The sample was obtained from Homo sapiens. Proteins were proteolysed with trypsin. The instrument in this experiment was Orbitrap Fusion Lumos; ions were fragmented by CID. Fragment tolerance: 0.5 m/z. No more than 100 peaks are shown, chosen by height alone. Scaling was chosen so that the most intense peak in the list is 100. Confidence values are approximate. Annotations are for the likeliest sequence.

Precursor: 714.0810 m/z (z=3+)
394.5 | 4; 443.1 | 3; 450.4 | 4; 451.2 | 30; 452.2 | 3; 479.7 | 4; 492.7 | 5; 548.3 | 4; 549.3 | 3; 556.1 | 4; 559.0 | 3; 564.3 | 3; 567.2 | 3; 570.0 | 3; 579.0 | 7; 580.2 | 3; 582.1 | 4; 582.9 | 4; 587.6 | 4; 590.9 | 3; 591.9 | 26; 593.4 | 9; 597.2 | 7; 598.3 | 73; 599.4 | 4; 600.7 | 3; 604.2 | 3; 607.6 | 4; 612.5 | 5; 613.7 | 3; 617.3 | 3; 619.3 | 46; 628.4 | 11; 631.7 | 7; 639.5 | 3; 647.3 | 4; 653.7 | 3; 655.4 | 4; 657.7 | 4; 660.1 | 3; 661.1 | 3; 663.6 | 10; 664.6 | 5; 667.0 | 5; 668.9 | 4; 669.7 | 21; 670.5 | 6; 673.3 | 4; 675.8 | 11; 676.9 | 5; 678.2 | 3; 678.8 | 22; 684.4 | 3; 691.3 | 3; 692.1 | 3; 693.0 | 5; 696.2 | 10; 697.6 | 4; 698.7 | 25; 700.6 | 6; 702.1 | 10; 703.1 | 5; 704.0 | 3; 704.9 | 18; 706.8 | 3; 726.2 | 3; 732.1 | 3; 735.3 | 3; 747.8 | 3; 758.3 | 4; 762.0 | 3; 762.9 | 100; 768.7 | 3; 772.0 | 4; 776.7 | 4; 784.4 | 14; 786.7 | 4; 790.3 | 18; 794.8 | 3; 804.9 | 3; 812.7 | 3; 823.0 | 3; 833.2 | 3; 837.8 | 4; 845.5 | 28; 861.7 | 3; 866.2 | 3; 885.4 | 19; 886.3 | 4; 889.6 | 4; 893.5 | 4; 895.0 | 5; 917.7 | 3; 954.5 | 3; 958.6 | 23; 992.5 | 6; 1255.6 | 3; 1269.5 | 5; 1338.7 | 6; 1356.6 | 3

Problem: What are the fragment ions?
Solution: 762.9 -> b12-18^2+ | 598.3 -> y2 | 619.3 -> b10-18^2+ | 451.2 -> y1 | 845.5 -> b13^2+ | 591.9 -> y7^2+ | 958.6 -> b7 | 678.8 -> b11^2+ | 669.7 -> b11-18^2+ | 885.4 -> y4 | 790.3 -> b5 | 784.4 -> y3 | 675.8 -> y9^2+ | 628.4 -> b10^2+ | 599.4 -> y2 isotope | 886.3 -> y4 isotope | 604.2 -> b3 | 452.2 -> y1 isotope | 1356.6 -> b11 | 1255.6 -> b10

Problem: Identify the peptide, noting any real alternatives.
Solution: (+304.21)-TVVGEPAPTVTWFK(+304.21)
Chance of being right: 0.99

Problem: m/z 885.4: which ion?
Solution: The ion observed at m/z 885.4 is y4. It represents the last 4 residues (TWFK), charge 1+.

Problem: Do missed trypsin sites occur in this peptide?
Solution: No missed sites.

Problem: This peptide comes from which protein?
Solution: Titin (TTN, Q8WZ42), residues 3643 to 3656.